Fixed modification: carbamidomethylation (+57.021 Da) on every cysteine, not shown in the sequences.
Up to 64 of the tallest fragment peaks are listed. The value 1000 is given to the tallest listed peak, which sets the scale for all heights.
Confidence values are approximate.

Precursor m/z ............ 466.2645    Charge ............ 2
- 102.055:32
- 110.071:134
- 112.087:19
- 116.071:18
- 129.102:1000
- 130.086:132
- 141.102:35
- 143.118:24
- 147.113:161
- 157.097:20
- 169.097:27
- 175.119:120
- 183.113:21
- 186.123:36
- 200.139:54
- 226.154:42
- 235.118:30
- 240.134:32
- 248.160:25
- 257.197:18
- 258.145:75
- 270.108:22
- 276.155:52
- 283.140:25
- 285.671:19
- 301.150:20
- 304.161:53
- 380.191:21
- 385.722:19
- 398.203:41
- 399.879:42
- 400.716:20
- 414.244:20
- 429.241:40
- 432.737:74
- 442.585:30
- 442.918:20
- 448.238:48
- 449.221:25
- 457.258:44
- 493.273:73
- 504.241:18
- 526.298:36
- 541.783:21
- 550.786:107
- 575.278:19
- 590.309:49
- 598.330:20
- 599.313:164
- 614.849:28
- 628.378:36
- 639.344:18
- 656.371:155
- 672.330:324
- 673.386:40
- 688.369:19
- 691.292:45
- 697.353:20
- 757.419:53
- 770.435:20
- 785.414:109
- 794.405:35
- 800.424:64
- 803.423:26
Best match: KERELEK
ID confidence: moderate
Alternative assignments: none in contention
Marked peaks: y(1) = 147.113, y(2) = 276.155, y(6) = 803.423, b(2) = 258.145, b(3) = 414.244, b(5) = 656.371, b(6) = 785.414, y(1)-H2O = 129.102, y(1)-NH3 = 130.086, b(2)-H2O = 240.134, b(5)-NH3 = 639.344, a(5) = 628.378, a(6) = 757.419, p-H2O++ = 457.258, imm E = 102.055, imm R-NH3 = 112.087

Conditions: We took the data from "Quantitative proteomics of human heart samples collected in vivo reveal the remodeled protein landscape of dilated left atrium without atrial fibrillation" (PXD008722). Sample from Homo sapiens. Conditions of this sample: material: right atrium biopsy; clinical group: mitral valve regurgitation; fraction: 3. Digest: trypsin. Spectra were recorded on Q Exactive using HCD fragmentation.